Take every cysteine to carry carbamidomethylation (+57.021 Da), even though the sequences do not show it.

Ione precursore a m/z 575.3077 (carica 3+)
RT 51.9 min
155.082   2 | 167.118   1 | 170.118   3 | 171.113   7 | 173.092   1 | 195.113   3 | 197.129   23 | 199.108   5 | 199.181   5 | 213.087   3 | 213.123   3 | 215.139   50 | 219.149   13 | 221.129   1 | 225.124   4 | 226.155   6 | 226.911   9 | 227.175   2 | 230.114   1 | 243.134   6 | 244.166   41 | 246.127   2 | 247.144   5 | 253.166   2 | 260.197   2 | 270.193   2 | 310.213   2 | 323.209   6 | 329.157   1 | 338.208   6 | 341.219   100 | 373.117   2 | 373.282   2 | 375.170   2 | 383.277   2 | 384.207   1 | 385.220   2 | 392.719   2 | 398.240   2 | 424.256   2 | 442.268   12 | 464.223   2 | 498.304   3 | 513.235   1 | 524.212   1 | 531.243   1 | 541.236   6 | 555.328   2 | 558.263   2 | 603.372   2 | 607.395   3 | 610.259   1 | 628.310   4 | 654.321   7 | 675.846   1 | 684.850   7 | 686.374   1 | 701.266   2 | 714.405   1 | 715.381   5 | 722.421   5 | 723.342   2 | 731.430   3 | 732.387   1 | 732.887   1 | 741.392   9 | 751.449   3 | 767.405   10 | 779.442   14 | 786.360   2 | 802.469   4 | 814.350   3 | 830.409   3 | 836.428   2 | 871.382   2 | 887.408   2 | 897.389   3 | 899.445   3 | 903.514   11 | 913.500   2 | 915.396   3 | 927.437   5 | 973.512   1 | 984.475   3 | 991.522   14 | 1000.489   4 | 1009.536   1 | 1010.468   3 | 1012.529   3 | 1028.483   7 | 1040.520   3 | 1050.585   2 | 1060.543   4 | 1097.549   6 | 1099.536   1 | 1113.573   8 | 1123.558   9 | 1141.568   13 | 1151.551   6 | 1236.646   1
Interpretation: EILLRDGPN(deam)CLTPPK (99%)
Elemental formula: C75H126N20O24S; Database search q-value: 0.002; Precursor neutral mass: 1722.901 Da
Ion assignments: 341.219 -> y3, 215.139 -> a2, 244.166 -> y2, 991.522 -> b9-H2O, 779.442 -> b7-H2O, 442.268 -> y4, 741.392 -> y13++, 684.850 -> y12++, 171.113 -> y3++, 226.155 -> y2-H2O, 243.134 -> b2, 1151.551 -> b10-H2O, 338.208 -> b3-H2O, 323.209 -> y3-H2O, 199.181 -> int IL-CO, 715.381 -> y6, 199.108 -> int TP, 722.421 -> b6-H2O, 225.124 -> b2-H2O, 628.310 -> y11++, 984.475 -> y9, 830.409 -> y7, 498.304 -> int LLRD, 213.123 -> y4-NH3++, 607.395 -> b5-H2O, 195.113 -> int PP, 213.087 -> int PN(deam), 424.256 -> y4-H2O, 227.175 -> int IL, 383.277 -> int LLR, 373.117 -> int PN(deam)C, 385.220 -> int LRD, 155.082 -> int GP, 270.193 -> int LR, 375.170 -> int CLT, 675.846 -> y12-H2O++, 732.887 -> y13-NH3++, 1009.536 -> b9, 732.387 -> y13-H2O++, 329.157 -> int RDG, 167.118 -> int PP-CO

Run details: Material from Doryteuthis pealeii was analysed. The proteins underwent trypsin digestion. Precursors were fragmented using HCD; instrument: Orbitrap Exploris 480.